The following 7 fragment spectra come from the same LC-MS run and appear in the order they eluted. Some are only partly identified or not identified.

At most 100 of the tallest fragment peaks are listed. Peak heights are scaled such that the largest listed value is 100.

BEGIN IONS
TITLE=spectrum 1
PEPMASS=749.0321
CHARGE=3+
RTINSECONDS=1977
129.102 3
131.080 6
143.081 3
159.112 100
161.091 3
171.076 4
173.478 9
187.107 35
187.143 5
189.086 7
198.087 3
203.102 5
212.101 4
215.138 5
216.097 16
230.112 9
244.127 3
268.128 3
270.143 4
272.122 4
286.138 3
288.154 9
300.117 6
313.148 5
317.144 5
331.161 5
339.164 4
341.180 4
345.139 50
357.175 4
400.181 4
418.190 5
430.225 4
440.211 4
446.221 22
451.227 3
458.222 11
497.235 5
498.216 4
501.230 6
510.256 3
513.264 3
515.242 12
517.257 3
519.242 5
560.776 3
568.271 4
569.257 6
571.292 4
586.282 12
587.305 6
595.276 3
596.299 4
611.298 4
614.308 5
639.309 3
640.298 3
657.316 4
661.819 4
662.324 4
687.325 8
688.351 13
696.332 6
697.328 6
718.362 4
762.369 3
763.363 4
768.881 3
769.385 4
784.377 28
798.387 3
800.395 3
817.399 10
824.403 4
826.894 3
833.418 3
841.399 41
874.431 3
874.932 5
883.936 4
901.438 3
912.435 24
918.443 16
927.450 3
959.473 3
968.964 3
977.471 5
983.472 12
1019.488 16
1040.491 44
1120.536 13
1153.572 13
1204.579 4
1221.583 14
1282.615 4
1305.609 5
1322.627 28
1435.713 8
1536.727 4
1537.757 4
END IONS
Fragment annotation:
203.102 b2
611.298 b11++
662.324 y11++
697.328 y12-NH3++
762.369 y13++
826.894 y14++
968.964 b17-H2O++
1204.579 b11-NH3
1305.609 y11-H2O
Putative IDs:
  TTLFEEISRSGELAQEYDR selected as M+1 | 30%
Observed mass: 2244.074 Da (M+1 peak)

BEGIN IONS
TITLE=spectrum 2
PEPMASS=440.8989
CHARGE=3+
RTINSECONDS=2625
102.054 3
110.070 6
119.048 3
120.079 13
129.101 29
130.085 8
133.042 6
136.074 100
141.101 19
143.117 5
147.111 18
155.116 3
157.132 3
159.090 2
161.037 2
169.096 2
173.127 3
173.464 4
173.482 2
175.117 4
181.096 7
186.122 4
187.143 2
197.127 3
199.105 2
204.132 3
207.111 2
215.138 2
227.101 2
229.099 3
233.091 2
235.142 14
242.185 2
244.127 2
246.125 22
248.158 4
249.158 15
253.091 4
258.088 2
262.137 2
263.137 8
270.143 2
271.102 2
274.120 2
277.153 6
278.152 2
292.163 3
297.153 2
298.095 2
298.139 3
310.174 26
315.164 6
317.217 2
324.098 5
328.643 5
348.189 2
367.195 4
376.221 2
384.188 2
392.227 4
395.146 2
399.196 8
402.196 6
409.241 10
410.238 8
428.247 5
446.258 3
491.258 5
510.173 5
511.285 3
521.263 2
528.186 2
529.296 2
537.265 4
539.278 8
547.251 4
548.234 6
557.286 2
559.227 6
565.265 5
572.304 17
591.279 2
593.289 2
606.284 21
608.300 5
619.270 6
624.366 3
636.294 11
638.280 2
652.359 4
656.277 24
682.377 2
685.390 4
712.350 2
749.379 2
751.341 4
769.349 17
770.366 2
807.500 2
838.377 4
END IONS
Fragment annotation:
102.054 E immonium
129.101 y1-H2O
130.085 y1-NH3
136.074 Y immonium
147.111 y1
186.122 b1
292.163 y2-H2O
297.153 b2-H2O
298.139 b2-NH3
310.174 y2
315.164 b2
348.189 internal YAI
376.221 internal IYV
384.188 b3-H2O
402.196 b3
409.241 y3
547.251 b4-H2O
548.234 b4-NH3
572.304 y4
608.300 a5
619.270 b5-NH3
636.294 b5
685.390 y5
749.379 b6
Putative IDs:
  [Carbamidomethyl]-KESYAIYVYK | 75%
Observed mass: 1319.675 Da

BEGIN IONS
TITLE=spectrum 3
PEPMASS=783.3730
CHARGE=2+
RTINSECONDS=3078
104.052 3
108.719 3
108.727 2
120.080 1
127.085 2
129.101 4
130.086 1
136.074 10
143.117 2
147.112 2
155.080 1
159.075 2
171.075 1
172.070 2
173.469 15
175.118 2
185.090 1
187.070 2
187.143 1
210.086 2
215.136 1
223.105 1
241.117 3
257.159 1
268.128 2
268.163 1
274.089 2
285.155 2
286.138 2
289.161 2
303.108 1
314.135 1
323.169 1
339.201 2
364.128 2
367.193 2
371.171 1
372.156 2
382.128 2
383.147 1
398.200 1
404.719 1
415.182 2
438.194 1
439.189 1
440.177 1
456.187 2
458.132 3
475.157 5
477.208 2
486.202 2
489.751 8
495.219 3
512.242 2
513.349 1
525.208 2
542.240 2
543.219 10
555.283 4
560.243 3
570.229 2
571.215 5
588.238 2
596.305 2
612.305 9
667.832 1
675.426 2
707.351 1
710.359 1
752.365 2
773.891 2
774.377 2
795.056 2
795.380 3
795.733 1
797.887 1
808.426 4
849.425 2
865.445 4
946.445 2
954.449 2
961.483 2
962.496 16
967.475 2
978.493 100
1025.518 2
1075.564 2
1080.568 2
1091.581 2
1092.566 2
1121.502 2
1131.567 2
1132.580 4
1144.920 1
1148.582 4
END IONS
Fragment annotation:
104.052 M immonium
127.085 internal GP-CO
155.080 internal GP
171.075 internal P[Oxidation]G
172.070 internal NG
175.118 y1
268.128 internal P[Oxidation]GP
285.155 internal NGL
303.108 internal GMN
367.193 internal P[Oxidation]GPV
398.200 internal NGLP[Oxidation]
404.719 y8++
458.132 b5-NH3
475.157 b5
489.751 y10++
555.283 y5
560.243 a6
570.229 b6-H2O
571.215 b6-NH3
588.238 b6
612.305 y6
808.426 y8
865.445 y9
978.493 y10
1091.581 y11
1131.567 y12-NH3
Putative IDs:
  DGMNGLP[Oxidation]GPVGP[Oxidation]P[Oxidation]GPR | 20%
  DGMNGLP[Oxidation]GPVGPP[Oxidation]GP[Oxidation]R | 20%
Observed mass: 1564.731 Da

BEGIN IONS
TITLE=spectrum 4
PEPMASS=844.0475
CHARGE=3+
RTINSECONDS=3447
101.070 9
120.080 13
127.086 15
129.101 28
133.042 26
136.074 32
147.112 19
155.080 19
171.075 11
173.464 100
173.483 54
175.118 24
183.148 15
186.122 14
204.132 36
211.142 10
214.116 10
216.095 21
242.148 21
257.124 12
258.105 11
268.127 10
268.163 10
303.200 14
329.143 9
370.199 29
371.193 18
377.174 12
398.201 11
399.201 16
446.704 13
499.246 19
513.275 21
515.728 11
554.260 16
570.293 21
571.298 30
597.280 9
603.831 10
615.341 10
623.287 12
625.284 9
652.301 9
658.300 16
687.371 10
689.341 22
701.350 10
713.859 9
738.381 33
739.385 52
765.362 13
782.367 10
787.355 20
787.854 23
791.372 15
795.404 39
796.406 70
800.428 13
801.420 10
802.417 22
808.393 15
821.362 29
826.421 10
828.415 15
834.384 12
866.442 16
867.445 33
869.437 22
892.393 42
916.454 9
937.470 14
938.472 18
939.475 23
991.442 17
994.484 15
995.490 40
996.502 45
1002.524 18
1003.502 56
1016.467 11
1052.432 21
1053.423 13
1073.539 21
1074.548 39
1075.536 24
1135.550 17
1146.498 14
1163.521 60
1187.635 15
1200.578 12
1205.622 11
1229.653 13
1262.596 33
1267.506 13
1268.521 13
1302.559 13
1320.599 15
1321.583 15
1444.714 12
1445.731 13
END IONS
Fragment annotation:
101.070 Q immonium
129.101 y1-H2O
133.042 C(cam) immonium
136.074 Y immonium
147.112 y1
186.122 y2-H2O
204.132 y2
211.142 b2-NH3
303.200 y3
371.193 internal LQE
446.704 b8++
623.287 y11-NH3++
658.300 b6
689.341 y6
802.417 y7
821.362 b7
892.393 b8
916.454 y8
1003.502 y9
1052.432 b9
1146.498 y10-NH3
1163.521 y10
1262.596 y11
1267.506 b11
Putative IDs:
  KVDADEYAC[Carbamidomethyl]SQVC[Carbamidomethyl]SNLQEEVGK selected as M+1 | 99%
Mods: carbamidomethylation on C9 and carbamidomethylation on C13
Formula: C103H165N29O41S2
Calculated monoisotopic mass: 2528.1159 Da
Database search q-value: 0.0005
Observed mass: 2529.121 Da (M+1 peak)

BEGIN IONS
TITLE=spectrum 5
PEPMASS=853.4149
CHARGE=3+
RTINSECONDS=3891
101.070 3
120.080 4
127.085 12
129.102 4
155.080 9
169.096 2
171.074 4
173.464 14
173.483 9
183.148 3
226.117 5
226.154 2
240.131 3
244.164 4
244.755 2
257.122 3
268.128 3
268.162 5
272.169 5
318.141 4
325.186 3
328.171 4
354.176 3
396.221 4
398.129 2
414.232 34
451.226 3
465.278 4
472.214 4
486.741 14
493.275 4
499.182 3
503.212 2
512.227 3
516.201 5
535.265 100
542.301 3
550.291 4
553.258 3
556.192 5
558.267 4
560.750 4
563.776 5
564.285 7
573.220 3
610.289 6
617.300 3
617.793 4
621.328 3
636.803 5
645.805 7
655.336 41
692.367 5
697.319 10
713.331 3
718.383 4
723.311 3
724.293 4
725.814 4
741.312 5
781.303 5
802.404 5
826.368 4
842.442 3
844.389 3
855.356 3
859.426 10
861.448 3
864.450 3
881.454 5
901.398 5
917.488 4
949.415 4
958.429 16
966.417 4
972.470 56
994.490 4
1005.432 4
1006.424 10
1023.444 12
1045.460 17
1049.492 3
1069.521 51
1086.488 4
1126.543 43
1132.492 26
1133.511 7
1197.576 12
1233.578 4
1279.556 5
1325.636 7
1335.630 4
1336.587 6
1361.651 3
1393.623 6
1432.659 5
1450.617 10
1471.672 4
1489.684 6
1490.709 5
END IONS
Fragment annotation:
101.070 a2
120.080 F immonium
127.085 internal GP-CO
129.102 y1-H2O
155.080 internal GP
169.096 internal PA
171.074 internal P[Oxidation]G
226.117 internal GPA
226.154 y2-H2O
244.164 y2
257.122 internal GAAG
268.128 internal GPP[Oxidation]
268.162 internal GPL
318.141 internal P[Oxidation]GF
325.186 internal GPLG
328.171 y7++
396.221 y4-H2O
398.129 b5-NH3
414.232 y4
451.226 internal PAGPAG
486.741 y10++
493.275 internal PAGPLG
516.201 b6
535.265 y11++
556.192 b7-NH3
563.776 y12++
573.220 b7
655.336 y7
724.293 b9-NH3
741.312 b9
781.303 b10-NH3
802.404 y8
859.426 y9
966.417 b12
972.470 y10
1005.432 b13-H2O
1006.424 b13-NH3
1023.444 b13
1069.521 y11
1126.543 y12
1197.576 y13
1233.578 b15
1325.636 y15
1361.651 b17
1432.659 b18
1471.672 b19-H2O
1489.684 b19
Putative IDs:
  GADGNTGPAGPAGPLGAAGPP[Oxidation]GFP[Oxidation]GAP[Oxidation]GPK | 75%
Observed mass: 2557.223 Da

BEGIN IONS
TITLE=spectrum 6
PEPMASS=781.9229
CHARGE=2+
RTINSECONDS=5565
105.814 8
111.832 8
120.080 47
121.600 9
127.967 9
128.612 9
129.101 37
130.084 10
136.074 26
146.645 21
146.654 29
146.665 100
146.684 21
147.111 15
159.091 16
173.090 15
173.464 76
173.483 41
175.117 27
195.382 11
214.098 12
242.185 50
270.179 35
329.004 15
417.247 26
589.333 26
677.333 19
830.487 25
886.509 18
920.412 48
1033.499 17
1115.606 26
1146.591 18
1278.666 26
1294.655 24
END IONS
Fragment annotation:
120.080 F immonium
129.101 a1
175.117 y1
242.185 a2
270.179 b2
417.247 b3
677.333 y6
886.509 b8
920.412 y9
1033.499 y10
1146.591 y11
Putative IDs:
  [Carbamidomethyl]-VLFLLGADAGC[Carbamidomethyl]ITR | 35%
Observed mass: 1561.831 Da

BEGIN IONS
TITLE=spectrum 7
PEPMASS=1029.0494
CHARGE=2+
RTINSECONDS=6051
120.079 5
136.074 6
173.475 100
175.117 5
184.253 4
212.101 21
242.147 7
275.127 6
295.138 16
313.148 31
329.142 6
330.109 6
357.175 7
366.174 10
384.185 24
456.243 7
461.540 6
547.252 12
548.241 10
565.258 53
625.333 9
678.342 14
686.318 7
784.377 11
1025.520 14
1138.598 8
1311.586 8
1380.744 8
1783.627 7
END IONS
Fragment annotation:
136.074 Y immonium
242.147 b3
295.138 internal PNT-H2O
313.148 internal PNT
329.142 internal DVN
357.175 b4
384.185 internal PNTA
456.243 b5
547.252 y5-H2O
565.258 y5
678.342 y6
784.377 b8
1025.520 b10
1138.598 b11
Putative IDs:
  VAADVNDVQLLQLLPNTAY | 90%
Mods: none
Formula: C92H149N23O30
Calculated monoisotopic mass: 2056.0841 Da
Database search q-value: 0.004
Observed mass: 2056.084 Da

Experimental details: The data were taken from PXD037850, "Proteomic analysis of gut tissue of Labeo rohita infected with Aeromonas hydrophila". Biological source: Labeo rohita. Sample conditions: material: intestine tissue; treatment: vehicle (PBS injection); time: 48 hours post infection. Proteins were cut into peptides with trypsin. Fragmentation: HCD; instrument: Orbitrap Fusion.